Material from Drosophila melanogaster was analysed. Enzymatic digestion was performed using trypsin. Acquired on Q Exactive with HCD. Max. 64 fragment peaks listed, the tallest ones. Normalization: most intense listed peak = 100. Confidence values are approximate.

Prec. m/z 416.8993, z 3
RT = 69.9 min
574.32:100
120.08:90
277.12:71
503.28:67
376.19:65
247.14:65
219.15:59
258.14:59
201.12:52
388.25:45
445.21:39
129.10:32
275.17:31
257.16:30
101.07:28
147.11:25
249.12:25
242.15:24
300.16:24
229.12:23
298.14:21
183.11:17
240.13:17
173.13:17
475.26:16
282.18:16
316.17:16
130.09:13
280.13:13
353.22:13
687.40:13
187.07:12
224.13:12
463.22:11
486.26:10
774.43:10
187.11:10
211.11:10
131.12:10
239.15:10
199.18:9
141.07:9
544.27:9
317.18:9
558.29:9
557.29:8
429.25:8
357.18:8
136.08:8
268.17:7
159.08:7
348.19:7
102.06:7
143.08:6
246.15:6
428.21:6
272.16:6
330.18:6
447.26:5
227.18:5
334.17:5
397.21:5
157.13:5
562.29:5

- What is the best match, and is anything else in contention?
  - VFEVSLADLQK, 0.99

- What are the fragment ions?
  574.32 y5, 120.08 imm(F), 277.12 internal FE, 503.28 y4, 376.19 b3, 247.14 b2, 219.15 a2, 258.14 y2-NH3, 201.12 internal SL, 388.25 y3, 129.10 y1-H2O, 275.17 y2, 257.16 y2-H2O, 101.07 imm(Q), 147.11 y1, 249.12 internal FE-CO, 242.15 internal LQ, 300.16 internal LAD, 229.12 internal EV, 183.11 internal SL-H2O, 173.13 internal SL-CO, 475.26 b4, 130.09 y1-NH3, 687.40 y6, 187.07 internal AD, 463.22 internal FEVS, 486.26 y4-NH3, 774.43 y7, 187.11 internal VS, 211.11 internal EV-H2O, 544.27 b5-H2O, 557.29 y5-NH3, 357.18 internal DLQ, 159.08 internal AD-CO, 348.19 a3, 102.06 imm(E), 428.21 internal ADLQ, 272.16 internal SLA, 447.26 a4, 562.29 b5

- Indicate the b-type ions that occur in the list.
  b2, b3, b4 and b5.

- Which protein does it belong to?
  Small ribosomal subunit protein eS1 (RpS3A, P55830), residues 66 to 76.

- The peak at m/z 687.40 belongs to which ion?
  Ion y6 is the peak at m/z 687.40: the last 6 residues (LADLQK), charge 1+.